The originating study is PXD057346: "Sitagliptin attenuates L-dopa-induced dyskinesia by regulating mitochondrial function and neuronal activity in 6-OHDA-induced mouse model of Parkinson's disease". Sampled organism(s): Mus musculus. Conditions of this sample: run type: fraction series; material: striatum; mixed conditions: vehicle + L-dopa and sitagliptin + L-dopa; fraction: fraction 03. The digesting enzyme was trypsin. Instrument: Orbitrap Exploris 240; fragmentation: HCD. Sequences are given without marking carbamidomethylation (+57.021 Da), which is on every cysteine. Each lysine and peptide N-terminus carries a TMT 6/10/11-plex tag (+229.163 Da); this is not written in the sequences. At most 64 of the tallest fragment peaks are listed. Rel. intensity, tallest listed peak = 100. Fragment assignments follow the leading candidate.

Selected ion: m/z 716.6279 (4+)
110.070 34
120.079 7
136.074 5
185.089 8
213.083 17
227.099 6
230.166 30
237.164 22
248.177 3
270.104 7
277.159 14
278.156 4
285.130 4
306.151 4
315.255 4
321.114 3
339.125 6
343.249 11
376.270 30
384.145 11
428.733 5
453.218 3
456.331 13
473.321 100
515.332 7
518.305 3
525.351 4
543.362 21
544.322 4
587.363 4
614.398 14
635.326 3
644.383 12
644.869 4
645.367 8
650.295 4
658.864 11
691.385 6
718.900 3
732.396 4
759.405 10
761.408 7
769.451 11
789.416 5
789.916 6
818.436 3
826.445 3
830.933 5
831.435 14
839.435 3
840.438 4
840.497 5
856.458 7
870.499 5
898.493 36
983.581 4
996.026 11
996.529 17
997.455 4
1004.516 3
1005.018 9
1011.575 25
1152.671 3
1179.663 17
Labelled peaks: 110.070 [immonium H], 120.079 [immonium F], 185.089 [internal-SP], 213.083 [internal-DP], 227.099 [internal-PE], 230.166 [tag ion], 237.164 [y2++], 270.104 [internal-PDG], 285.130 [internal-HF], 306.151 [internal-PAH], 315.255 [a1+], 343.249 [b1+], 376.270 [y1+], 384.145 [internal-PDGN], 428.733 [y6++], 453.218 [internal-PAHF], 456.331 [b2+], 473.321 [y2+], 525.351 [b3-H2O+], 543.362 [b3+], 587.363 [y3+], 635.326 [y10-NH3++], 644.383 [y4+], 658.864 [b10++], 732.396 [b11++], 759.405 [y5+], 769.451 [b5+], 789.416 [b13++], 789.916 [b13++ isotope], 830.933 [b14-H2O++], 839.435 [y6-NH3+], 856.458 [y6+], 870.499 [a6+], 898.493 [b6+], 983.581 [a7+], 1004.516 [b17++], 1011.575 [b7+], 1179.663 [b9+]
Likeliest peptide: LISPEELPAHFGGTLTDPDGNPK
Certainty: 0.99
Other candidates: n/a
Modifications: only the fixed ones | Chemical formula: C123[13C]8H205N29[15N]2O40 | Calculated monoisotopic mass: 2862.5169 Da | Mass error: -12.0 ppm | Intensity explained: 75% | Cleavages seen: 16 of 22 | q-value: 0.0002 | Measured neutral mass: 2862.482 Da | Residues whose order the peaks leave open: P4-E5, P8-A9, T14-D17